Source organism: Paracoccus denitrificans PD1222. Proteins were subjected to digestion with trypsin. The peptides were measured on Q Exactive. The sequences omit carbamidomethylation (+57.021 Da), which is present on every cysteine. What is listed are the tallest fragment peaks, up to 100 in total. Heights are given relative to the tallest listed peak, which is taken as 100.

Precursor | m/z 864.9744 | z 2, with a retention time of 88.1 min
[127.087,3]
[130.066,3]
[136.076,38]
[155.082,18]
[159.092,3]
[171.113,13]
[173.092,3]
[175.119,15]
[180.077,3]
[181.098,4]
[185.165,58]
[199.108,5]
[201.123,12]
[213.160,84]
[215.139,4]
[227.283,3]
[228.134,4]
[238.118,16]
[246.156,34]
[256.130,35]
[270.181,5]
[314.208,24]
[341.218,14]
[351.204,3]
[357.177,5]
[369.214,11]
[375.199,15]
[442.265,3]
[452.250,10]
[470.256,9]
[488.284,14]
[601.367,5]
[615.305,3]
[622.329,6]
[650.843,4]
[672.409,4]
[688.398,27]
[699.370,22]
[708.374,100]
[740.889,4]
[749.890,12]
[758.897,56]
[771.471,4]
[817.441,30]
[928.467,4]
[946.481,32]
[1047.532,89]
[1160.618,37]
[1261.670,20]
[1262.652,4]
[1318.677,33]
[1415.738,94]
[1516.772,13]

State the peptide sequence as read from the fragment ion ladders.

Precursor m/z 864.9744 at 2+ works out to 1727.934 Da neutral mass.

y series, read from the C-terminus, beginning at water plus a proton (19.018):
y1 175.119: +156.101 = R
y2 246.156: +71.037 = A
y3 375.199: +129.043 = E
y4 488.284: +113.085 = L/I
y5 601.367: +113.083 = L/I
y6 688.398: +87.031 = S
y7 817.441: +129.043 = E
y8 946.481: +129.040 = E
y9 1047.532: +101.051 = T
y10 1160.618: +113.086 = L/I
y11 1261.670: +101.052 = T
y12 1318.677: +57.007 = G
y13 1415.738: +97.061 = P
From the end of the y ladder to the whole peptide (MH+): 313.20 = a gap of unknown composition

We read the b series from the N-terminus, starting from a proton (1.007):
b2 213.160: +212.153 = maybe L/I + V; order not shown
b3 314.208: +101.048 = T

Putting the steps together: {212.153}TPGTLTEESLLEAR. This is not a full sequence. L stands for leucine or isoleucine, which have the same mass.

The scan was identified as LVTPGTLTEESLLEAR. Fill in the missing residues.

212.153: LV, 212.152 by calculation
Calculated mass 1727.931 Da; observed 1727.934 Da.

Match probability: 0.99
Ion assignments: 708.374 is y13²⁺, 1415.738 is y13, 1047.532 is y9, 213.160 is b2, 185.165 is a2, 758.897 is y14²⁺, 1160.618 is y10, 256.130 is int. TPG, 246.156 is y2, 1318.677 is y12, 946.481 is y8, 817.441 is y7, 688.398 is y6, 314.208 is b3, 699.370 is y13-H2O²⁺, 1261.670 is y11, 155.082 is int. PG, 238.118 is int. TPG-H2O, 175.119 is y1, 375.199 is y3, 488.284 is y4, 171.113 is int. TP-CO, 749.890 is y14-H2O²⁺, 201.123 is int. VT, 369.214 is int. PGTL, 622.329 is y11-H2O²⁺, 357.177 is int. TPGT, 601.367 is y5, 199.108 is int. TP, 181.098 is int. TP-H2O, 928.467 is y8-H2O, 650.843 is y12-H2O²⁺, 215.139 is int. TL, 127.087 is int. PG-CO